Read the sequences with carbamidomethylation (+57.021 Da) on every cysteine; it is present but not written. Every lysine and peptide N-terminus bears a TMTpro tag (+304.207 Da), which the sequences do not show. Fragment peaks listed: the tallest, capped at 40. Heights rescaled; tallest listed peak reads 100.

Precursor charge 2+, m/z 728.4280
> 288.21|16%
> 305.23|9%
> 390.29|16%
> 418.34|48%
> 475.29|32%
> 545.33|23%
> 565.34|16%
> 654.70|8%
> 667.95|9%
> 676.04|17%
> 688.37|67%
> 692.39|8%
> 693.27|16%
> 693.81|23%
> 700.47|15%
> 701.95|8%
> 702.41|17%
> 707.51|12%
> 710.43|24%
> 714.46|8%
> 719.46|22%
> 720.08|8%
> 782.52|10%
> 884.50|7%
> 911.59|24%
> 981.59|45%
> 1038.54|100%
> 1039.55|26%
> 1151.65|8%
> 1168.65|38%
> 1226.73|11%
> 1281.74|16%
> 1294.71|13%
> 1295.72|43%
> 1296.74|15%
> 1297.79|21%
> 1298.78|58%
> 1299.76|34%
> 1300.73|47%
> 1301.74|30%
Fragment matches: 288.21 y2; 390.29 a1; 418.34 b1; 475.29 b2; 545.33 y4; 719.46 parent-H2O++; 782.52 b5; 884.50 y7; 911.59 b6; 981.59 y8; 1038.54 y9; 1151.65 b8-NH3; 1168.65 b8; 1281.74 b9
Hits:
1. LGPPLEQELR 0.99
Modified residues: only the fixed ones
Monoisotopic mass: 1454.8418 Da
Bond coverage: 7 of 9
Source protein: N-formylglutamate deformylase (KY5_3630c, A0A291QAR8)
Taxon: Streptomyces formicae
Observed mass: 1454.841 Da

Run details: The sample was obtained from Streptomyces formicae. Sample conditions: material: whole-cell biomass; medium: SFM agar; time: 5 days growth. Cleaved with trypsin. Instrument: Orbitrap Eclipse; fragmentation: CID. Fragment masses are of low resolution, good to about 0.5 m/z.